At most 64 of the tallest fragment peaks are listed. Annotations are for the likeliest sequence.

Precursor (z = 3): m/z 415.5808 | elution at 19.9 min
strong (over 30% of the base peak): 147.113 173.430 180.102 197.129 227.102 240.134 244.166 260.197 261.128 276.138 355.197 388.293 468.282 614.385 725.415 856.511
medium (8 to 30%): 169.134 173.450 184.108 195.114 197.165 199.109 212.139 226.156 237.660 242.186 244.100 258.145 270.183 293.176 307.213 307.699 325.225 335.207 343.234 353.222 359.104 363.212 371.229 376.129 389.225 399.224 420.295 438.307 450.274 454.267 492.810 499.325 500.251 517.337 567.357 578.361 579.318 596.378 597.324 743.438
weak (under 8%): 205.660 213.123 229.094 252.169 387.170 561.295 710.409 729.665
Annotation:
* 147.113 = y1
* 195.114 = b3++
* 197.129 = b2-CH4SO
* 242.186 = y2-H2O
* 260.197 = y2
* 261.128 = b2
* 307.699 = y5++
* 325.225 = b3-CH4SO
* 353.222 = internal KIE-H2O
* 355.197 = internal PEK
* 363.212 = y6-H2O++
* 371.229 = internal KIE
* 388.293 = y3
* 389.225 = b3
* 438.307 = b4-CH4SO
* 468.282 = internal KIEP
* 492.810 = y8++
* 499.325 = y4-H2O
* 517.337 = y4
* 596.378 = y5-H2O
* 614.385 = y5
* 725.415 = y6-H2O
* 743.438 = y6
* 856.511 = y7
Call: LM(+15.99)KIEPEKLK
Certainty: 0.99
Competing matches: none in contention
Molecular formula: C56H101N13O16S
Precursor mass error: -0.3 ppm
Share of listed intensity explained: 46%
Protein: Ribosome biogenesis GTPase A (CD630_12580, Q18BC0)
Measured neutral mass: 1243.721 Da
Order taken from the database: L1-M2

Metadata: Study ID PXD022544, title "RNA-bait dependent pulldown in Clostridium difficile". The sample comes from Clostridioides difficile 630. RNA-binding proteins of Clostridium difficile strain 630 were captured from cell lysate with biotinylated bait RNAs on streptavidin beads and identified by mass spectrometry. Bait RNAs coupled to adaptor-biotin streptavidin Dynabeads M-270; lysate applied, washed, eluted with LDS sample buffer; LC-MS/MS on Orbitrap Fusion. Experimental condition: strain: 630; material: cell lysate; extract: RNA-bait pull-down eluate (streptavidin beads). Enzymatic digestion was performed using trypsin. Mass spectrometer: Orbitrap Fusion. Fragmentation method: HCD.